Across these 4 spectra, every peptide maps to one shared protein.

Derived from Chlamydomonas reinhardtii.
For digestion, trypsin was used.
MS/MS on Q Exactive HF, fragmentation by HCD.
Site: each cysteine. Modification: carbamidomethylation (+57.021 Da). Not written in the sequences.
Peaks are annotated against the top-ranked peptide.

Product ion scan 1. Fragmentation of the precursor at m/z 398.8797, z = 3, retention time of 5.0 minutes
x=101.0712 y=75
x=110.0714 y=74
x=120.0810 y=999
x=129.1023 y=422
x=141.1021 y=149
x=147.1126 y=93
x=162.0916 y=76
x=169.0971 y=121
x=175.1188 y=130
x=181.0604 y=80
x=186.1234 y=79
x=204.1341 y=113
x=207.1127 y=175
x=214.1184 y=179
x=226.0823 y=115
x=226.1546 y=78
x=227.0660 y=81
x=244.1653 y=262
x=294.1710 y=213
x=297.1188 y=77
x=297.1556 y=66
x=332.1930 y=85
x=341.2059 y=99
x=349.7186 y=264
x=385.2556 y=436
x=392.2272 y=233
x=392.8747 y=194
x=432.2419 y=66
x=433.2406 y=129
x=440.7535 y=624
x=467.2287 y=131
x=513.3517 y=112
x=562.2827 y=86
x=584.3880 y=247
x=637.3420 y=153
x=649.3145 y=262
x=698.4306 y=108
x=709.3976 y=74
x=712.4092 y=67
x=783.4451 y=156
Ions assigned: a1 = 101.0712, y1-18 = 129.1023, y1 = 147.1126, b2-18 = 226.0823, y2-18 = 226.1546, b2-17 = 227.0660, y2 = 244.1653, y8(3+) = 294.1710, b3-18 = 297.1188, y7(2+) = 392.2272, precursor-18(3+) = 392.8747, y8-17(2+) = 432.2419, y8(2+) = 440.7535, b9-18(2+) = 467.2287, internal-PASRPQ = 637.3420, y6 = 712.4092, y7 = 783.4451
Ranking:
  QDAPASRPQPK, very high

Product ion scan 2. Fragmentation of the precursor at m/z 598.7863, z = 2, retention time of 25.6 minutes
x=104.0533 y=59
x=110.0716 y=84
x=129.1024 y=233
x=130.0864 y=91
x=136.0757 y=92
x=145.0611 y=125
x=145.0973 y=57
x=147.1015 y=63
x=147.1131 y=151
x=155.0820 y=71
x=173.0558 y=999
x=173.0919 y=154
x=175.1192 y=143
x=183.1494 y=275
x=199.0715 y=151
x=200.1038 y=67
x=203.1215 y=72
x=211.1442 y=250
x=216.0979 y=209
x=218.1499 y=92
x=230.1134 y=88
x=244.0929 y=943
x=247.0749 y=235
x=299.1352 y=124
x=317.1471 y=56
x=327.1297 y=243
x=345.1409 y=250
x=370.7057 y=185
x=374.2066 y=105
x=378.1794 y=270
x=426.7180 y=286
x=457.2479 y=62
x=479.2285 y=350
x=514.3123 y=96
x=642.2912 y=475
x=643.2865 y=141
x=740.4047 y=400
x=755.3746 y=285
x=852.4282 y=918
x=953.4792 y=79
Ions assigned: y1-18 = 129.1024, y1-17 = 130.0864, Y immonium = 136.0757, a2 = 145.0611, internal-AT-28 = 145.0973, y1 = 147.1131, internal-AT-18 = 155.0820, b2 = 173.0558, internal-AT = 173.0919, internal-PL-28 = 183.1494, internal-PL = 211.1442, a3 = 216.0979, y2 = 218.1499, internal-GAT = 230.1134, b3 = 244.0929, a4 = 317.1471, b4-18 = 327.1297, b4 = 345.1409, internal-PLY = 374.2066, y3 = 378.1794, y7(2+) = 426.7180, y4 = 479.2285, y5 = 642.2912, y6 = 755.3746, y7 = 852.4282, y8 = 953.4792
Ranking:
  DGATPLYTCAK, very high

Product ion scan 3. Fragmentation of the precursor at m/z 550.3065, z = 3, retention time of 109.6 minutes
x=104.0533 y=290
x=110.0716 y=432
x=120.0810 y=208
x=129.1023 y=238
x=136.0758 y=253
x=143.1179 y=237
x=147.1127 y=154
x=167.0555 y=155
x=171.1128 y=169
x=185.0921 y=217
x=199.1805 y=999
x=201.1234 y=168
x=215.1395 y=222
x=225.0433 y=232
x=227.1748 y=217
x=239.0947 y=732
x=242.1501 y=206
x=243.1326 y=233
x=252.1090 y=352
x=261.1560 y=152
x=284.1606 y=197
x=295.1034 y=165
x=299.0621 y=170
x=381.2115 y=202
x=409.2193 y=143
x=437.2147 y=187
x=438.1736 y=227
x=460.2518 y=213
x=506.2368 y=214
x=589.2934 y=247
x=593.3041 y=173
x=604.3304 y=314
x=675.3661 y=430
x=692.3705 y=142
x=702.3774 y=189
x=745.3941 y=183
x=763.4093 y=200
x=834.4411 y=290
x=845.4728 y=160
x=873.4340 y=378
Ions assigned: H immonium = 110.0716, y1-18 = 129.1023, y1 = 147.1127, internal-VAA = 242.1501, y2 = 261.1560, y5 = 460.2518, y6 = 589.2934, b6 = 593.3041, b7 = 692.3705, y7 = 702.3774, b8-18 = 745.3941, b8 = 763.4093, b9 = 834.4411
Ranking:
  AGHVEVVAALLEAGANK, very high

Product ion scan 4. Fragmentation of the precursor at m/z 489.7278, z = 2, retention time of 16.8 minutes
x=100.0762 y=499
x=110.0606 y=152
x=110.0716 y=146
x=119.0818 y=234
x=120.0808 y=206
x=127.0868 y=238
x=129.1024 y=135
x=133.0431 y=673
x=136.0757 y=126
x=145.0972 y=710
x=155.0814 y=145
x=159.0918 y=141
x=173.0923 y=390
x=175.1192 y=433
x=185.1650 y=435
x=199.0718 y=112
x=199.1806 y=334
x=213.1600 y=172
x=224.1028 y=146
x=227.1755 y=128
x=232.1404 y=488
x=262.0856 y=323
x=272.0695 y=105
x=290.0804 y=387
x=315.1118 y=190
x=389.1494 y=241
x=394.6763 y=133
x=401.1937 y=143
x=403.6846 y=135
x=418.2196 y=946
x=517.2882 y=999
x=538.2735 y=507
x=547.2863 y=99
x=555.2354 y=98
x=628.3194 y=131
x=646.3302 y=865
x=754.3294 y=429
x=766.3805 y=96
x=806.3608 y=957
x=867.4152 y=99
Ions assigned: C(cam) immonium = 133.0431, a2 = 145.0972, b2-18 = 155.0814, W immonium = 159.0918, b2 = 173.0923, y1 = 175.1192, y2 = 232.1404, internal-TC = 262.0856, internal-CE-18 = 272.0695, internal-CE = 290.0804, b3-18 = 315.1118, internal-CEV = 389.1494, y6-18(2+) = 394.6763, y3-17 = 401.1937, y6(2+) = 403.6846, y3 = 418.2196, y4 = 517.2882, y5-18 = 628.3194, y5 = 646.3302, y6 = 806.3608
Ranking:
  ATCEVWGR, very high

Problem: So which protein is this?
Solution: Uncharacterized protein (CHLRE_11g482001v5, A0A2K3D8S7).

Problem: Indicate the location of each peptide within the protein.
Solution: QDAPASRPQPK (33-43), ATCEVWGR (350-357), DGATPLYTCAK (745-755), AGHVEVVAALLEAGANK (962-978).

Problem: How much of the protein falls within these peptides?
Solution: Covered residues: 47/1101 (4%).